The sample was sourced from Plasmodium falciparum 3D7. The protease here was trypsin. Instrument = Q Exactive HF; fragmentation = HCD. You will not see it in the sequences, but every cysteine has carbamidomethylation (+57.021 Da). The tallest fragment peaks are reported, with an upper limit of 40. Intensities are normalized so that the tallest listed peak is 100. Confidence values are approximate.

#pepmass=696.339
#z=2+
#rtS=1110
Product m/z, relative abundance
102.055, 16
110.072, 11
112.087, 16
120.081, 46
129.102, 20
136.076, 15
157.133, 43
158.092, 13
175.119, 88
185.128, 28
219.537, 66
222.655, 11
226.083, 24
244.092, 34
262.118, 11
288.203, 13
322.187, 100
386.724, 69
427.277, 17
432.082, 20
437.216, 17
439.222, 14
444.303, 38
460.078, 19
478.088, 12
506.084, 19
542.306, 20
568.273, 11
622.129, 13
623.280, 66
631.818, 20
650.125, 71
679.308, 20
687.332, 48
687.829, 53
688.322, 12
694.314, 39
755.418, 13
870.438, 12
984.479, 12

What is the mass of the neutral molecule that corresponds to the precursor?
Multiplying (m/z − 1.00728) by 2 gives a neutral mass of 1390.663 Da.

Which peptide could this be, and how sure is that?
1. ENFNDNVDLRR [98%]

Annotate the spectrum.
a1 102.055 | imm. R-NH3 112.087 | imm. F 120.081 | y1-NH3 158.092 | y1 175.119 | b2-H2O 226.083 | b2 244.092 | int(NF) 262.118 | y6²⁺ 386.724 | y3-NH3 427.277 | y3 444.303 | y4-NH3 542.306 | y10²⁺ 631.818 | p-H2O²⁺ 687.332 | p-NH3²⁺ 687.829 | y6-NH3 755.418 | y7-NH3 870.438 | y8-NH3 984.479

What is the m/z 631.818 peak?
m/z 631.818: y10²⁺, the last 10 residues (NFNDNVDLRR), charge 2+.